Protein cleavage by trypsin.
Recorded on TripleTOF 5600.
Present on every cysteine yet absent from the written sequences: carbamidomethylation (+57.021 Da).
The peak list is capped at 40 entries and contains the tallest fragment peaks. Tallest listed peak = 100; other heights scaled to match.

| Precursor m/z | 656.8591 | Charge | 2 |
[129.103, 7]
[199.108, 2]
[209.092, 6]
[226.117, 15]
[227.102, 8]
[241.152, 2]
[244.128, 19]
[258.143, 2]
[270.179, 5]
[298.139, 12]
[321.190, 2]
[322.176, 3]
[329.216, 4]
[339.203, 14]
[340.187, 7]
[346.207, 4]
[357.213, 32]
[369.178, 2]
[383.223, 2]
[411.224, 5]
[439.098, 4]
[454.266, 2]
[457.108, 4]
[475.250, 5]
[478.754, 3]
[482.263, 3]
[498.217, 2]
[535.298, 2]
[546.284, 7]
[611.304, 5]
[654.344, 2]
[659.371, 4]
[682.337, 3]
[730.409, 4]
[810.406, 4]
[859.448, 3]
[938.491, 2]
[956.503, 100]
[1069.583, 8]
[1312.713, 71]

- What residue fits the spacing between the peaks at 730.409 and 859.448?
  Observed 129.039, residue mass 129.043, matched to glutamate (E).

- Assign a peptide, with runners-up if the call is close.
  DKIPEAIAEAQK (0.99)

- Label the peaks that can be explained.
  - y1-H2O, 129.103
- b2-H2O, 226.117
- b2-NH3, 227.102
- b2, 244.128
- y2-NH3, 258.143
- internal PEA, 298.139
- a3, 329.216
- b3-H2O, 339.203
- b3-NH3, 340.187
- y3, 346.207
- b3, 357.213
- b8-NH3²⁺, 411.224
- b4, 454.266
- y4, 475.250
- y9²⁺, 478.754
- internal PEAIA, 482.263
- y10²⁺, 535.298
- y5, 546.284
- internal PEAIAE, 611.304
- b6, 654.344
- y6, 659.371
- y7, 730.409
- y8, 859.448
- y9-H2O, 938.491
- y9, 956.503
- y10, 1069.583
- prec, 1312.713

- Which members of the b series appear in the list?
  b2, b3, b4 and b6.

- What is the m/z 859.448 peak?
  That's y8 at m/z 859.448, in other words the last 8 residues (EAIAEAQK), charge 1+.

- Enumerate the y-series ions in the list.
  y3, y4, y5, y6, y7, y8, y9 and y10.

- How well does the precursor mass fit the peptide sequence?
  The expected m/z is 656.8590, making the error +0.2 ppm.